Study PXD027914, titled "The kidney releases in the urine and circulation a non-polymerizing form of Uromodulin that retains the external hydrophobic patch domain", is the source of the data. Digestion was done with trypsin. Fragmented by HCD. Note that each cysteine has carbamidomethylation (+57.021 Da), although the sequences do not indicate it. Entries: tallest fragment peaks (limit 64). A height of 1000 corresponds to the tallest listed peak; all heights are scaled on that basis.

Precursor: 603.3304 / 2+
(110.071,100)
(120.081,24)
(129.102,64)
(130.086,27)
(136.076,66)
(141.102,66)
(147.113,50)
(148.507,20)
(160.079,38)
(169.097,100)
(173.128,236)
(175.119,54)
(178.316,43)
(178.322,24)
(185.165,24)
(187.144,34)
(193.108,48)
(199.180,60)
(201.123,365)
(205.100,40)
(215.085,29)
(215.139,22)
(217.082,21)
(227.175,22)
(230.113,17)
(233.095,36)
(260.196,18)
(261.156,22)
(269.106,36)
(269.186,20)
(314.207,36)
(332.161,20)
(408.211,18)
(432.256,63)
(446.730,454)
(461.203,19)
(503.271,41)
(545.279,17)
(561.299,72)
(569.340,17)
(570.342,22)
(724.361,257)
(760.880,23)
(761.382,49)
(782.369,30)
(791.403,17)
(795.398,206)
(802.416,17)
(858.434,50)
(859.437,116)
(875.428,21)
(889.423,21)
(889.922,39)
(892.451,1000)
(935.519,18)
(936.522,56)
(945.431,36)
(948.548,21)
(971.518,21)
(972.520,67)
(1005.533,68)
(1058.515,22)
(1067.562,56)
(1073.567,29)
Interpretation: SLLPAYESVAR
Probability correct: 99%
Formula: C54H88N14O17 | Mass error: +0.9 ppm | Explained intensity: 68% | Backbone bonds with an ion: 7 of 10 | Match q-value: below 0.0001
Matched peaks:
- immonium Y, 136.076
- int. PA-CO, 141.102
- int. PA, 169.097
- a2, 173.128
- y1, 175.119
- int. LL-CO, 199.180
- b2, 201.123
- int. ES, 217.082
- int. LL, 227.175
- b3, 314.207
- int. PAY, 332.161
- y4, 432.256
- y8++, 446.730
- int. PAYE, 461.203
- y9++, 503.271
- y5, 561.299
- y6, 724.361
- y7, 795.398
- y8-NH3, 875.428
- y8, 892.451
- y9, 1005.533